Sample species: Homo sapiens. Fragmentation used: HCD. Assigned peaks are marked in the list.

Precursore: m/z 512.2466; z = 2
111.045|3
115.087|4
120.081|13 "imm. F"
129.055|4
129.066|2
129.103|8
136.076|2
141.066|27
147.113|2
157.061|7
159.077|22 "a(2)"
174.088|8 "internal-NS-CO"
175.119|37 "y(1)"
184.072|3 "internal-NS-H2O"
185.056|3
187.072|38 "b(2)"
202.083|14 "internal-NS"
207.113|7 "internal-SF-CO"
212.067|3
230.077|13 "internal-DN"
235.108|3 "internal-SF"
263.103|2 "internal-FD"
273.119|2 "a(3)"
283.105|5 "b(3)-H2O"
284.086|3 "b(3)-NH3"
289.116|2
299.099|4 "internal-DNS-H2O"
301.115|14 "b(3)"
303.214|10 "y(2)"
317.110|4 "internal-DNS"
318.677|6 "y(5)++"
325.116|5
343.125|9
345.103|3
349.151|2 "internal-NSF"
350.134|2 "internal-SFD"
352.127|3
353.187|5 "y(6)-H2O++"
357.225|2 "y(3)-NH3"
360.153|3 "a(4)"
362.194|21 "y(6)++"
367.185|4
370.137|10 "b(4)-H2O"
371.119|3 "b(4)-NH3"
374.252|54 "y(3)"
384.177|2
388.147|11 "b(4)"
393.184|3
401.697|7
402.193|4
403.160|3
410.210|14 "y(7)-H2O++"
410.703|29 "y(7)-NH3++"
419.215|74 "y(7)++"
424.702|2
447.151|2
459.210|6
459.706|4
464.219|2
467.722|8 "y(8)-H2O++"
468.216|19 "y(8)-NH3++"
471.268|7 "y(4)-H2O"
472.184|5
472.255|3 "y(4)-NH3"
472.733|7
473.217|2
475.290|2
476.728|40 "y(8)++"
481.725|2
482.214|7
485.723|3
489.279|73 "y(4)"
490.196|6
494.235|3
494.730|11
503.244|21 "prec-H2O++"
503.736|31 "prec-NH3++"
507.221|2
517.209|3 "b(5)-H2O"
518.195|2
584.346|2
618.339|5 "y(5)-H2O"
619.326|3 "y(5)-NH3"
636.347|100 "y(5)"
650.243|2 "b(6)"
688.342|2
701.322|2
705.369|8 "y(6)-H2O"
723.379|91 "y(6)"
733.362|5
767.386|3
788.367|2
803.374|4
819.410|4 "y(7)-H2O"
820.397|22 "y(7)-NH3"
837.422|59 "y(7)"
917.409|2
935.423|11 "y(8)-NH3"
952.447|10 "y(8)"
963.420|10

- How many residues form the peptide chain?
  Residues: 9.

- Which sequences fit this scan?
  ADNSFDAKR
Certainty: confident, 99%
Alternative assignments: nothing close

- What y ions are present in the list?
  y1, y2, y3, y4, y5, y6, y7 and y8.

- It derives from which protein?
  Nucleolar and coiled-body phosphoprotein 1 (NOLC1, Q14978), residues 640 to 648.

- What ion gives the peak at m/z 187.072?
  Peak m/z 187.072 -> b(2): the first 2 residues (AD), charge 1+.

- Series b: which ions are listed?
  b2, b3, b4 and b6.